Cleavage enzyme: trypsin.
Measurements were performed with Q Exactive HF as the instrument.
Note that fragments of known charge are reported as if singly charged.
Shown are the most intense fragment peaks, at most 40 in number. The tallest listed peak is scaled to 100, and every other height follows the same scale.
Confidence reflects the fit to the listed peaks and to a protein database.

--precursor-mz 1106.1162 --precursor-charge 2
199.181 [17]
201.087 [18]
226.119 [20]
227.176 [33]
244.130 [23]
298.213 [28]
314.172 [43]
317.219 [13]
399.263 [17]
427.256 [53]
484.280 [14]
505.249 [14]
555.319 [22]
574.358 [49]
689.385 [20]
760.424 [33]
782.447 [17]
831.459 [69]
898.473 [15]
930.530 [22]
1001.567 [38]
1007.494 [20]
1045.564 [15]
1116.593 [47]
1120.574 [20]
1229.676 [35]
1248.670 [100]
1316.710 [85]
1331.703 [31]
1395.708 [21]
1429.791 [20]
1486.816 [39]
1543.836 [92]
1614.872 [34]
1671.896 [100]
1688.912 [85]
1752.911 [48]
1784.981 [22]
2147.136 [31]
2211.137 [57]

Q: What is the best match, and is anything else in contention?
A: LLAELGAGGLSLDAVAADSGLAVK
Confidence in the match: 99%
Competing matches: n/a

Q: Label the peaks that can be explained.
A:
199.181,a2
201.087,int AE
227.176,b2
298.213,b3
314.172,int LAE
317.219,y3
399.263,a4
427.256,b4
574.358,y6
689.385,y7
760.424,y8
782.447,b9
831.459,y9
930.530,y10
1001.567,y11
1116.593,y12
1229.676,y13
1316.710,y14
1429.791,y15
1486.816,y16
1543.836,y17
1614.872,y18
1671.896,y19
1784.981,y20

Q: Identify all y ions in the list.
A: y3, y6, y7, y8, y9, y10, y11, y12, y13, y14, y15, y16, y17, y18, y19 and y20.

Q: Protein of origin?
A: HTH-type transcriptional regulator (SRIMR7_20605, A0ABY3Z2L0), residues 26 to 49.

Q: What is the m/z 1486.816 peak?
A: mz=1486.816; ion=y16; description=the last 16 residues (GLSLDAVAADSGLAVK), charge 1+

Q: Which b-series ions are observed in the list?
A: b2, b3, b4 and b9.